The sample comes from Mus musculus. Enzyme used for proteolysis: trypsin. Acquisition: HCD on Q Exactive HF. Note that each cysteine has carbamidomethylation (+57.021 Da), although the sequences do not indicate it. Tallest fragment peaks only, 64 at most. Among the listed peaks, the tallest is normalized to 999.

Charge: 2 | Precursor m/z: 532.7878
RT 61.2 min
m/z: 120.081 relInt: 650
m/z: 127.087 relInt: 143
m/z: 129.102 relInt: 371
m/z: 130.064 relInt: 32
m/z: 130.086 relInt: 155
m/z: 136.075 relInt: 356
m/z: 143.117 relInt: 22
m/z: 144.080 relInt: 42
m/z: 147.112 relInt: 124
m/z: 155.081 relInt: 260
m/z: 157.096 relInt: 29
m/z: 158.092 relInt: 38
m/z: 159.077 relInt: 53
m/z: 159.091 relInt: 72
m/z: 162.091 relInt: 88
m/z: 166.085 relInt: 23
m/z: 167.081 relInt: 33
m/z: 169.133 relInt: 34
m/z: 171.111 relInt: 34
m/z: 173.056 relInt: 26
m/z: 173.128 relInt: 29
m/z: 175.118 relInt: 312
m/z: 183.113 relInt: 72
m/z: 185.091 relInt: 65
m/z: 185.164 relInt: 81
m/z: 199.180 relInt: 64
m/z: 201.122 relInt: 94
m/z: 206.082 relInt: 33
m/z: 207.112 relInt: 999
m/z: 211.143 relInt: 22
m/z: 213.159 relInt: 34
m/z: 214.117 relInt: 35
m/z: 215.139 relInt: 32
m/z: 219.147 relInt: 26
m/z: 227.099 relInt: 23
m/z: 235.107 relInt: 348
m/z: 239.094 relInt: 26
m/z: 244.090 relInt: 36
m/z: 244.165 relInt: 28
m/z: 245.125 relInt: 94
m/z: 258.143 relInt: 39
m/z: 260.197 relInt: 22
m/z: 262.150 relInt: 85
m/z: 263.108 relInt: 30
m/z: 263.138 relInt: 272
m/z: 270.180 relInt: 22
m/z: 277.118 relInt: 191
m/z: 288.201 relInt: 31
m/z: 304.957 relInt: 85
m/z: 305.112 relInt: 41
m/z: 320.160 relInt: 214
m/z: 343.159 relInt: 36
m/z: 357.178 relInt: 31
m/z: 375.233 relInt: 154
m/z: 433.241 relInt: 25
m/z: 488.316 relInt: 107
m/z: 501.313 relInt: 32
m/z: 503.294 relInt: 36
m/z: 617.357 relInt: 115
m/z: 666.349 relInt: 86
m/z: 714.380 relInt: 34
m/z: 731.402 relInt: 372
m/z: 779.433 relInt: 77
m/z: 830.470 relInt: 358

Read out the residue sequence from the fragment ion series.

The precursor m/z of 532.7878 at charge 2+ translates to a neutral mass of 1063.561 Da.

y ions, from the C-terminus, starting at water plus a proton (19.018):
y1 175.118: +156.100 = R
y2 262.150: +87.032 = S
y3 375.233: +113.083 = L/I
y4 488.316: +113.083 = L/I
y5 617.357: +129.041 = E
y6 731.402: +114.045 = N
y7 830.470: +99.068 = V
Subtracting the last y ion from MH+: 234.10 = a gap (could be A + Y, or F + S, or H + P, in either order)

Result: [234.10]VNELLSR, incomplete where a mass is shown. Any L could be I.

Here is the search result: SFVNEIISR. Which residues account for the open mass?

SF weighs 234.100, for the gap of 234.10.
Total: 1063.566 Da calculated, 1063.561 Da from the precursor.

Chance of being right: 0.99
Ion assignments:
| m/z | ion |
|---|---|
| 120.081 | imm. F |
| 158.092 | y1-NH3 |
| 173.128 | internal IS-CO |
| 175.118 | y1 |
| 183.113 | internal IS-H2O |
| 201.122 | internal IS |
| 207.112 | a2 |
| 214.117 | internal VN |
| 235.107 | b2 |
| 244.090 | internal NE |
| 245.125 | y2-NH3 |
| 262.150 | y2 |
| 343.159 | internal VNE |
| 357.178 | internal NEI |
| 375.233 | y3 |
| 488.316 | y4 |
| 617.357 | y5 |
| 714.380 | y6-NH3 |
| 731.402 | y6 |
| 830.470 | y7 |